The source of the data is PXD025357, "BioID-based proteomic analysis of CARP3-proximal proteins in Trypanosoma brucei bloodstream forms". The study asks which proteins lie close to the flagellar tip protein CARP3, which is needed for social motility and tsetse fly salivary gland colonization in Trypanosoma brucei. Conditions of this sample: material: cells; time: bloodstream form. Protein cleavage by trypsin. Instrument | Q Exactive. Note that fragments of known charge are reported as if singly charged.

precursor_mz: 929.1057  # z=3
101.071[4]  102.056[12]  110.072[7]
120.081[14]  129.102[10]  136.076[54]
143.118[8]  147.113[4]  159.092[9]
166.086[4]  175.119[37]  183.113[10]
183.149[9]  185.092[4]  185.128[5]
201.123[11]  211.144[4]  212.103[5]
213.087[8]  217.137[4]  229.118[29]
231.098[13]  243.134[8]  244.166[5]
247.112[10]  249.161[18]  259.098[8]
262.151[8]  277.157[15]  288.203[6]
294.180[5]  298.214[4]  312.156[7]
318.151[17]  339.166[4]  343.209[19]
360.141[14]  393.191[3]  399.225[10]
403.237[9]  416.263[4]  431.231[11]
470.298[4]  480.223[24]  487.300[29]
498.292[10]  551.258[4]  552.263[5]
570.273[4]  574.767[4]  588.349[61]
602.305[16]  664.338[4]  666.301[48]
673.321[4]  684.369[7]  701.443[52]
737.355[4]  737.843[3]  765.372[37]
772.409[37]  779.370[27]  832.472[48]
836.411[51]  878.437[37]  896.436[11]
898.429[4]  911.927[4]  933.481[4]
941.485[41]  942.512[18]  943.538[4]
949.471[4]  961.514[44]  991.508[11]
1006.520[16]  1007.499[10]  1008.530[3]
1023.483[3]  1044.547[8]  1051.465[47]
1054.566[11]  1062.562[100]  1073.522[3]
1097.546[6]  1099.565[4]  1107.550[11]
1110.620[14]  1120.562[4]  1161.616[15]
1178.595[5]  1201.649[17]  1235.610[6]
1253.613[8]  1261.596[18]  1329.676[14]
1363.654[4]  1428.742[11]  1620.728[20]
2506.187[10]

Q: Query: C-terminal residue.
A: R = arginine.

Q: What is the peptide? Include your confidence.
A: VEVGLWNDC(cam)VTNYGATGIAVWSM(ox)AR 99%

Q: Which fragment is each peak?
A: 175.12 (y1) | 393.19 (y3) | 480.22 (y4) | 666.30 (y5) | 765.37 (y6) | 836.41 (y7) | 1006.52 (y9) | 1107.55 (y10) | 1178.60 (y11) | 1235.61 (y12) | 1051.47 (y19(2+)) | 229.12 (b2) | 498.29 (b5) | 684.37 (b6) | 602.31 (y5-CH4SO) | 772.41 (y7-CH4SO) | 942.51 (y9-CH4SO) | 201.12 (a2) | 470.30 (a5) | 399.23 (internal-EVGL) | 102.06 (Imm-E) | 136.08 (Imm-Y) | 159.09 (Imm-W)

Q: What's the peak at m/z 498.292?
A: What appears at m/z 498.292 is b5, namely the first 5 residues (VEVGL), charge 1+.

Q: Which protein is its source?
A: adenylate cyclase (Tb07.2F2.270, Q57VK5), residues 786 to 810 (not unique: other genes encoding it, 2).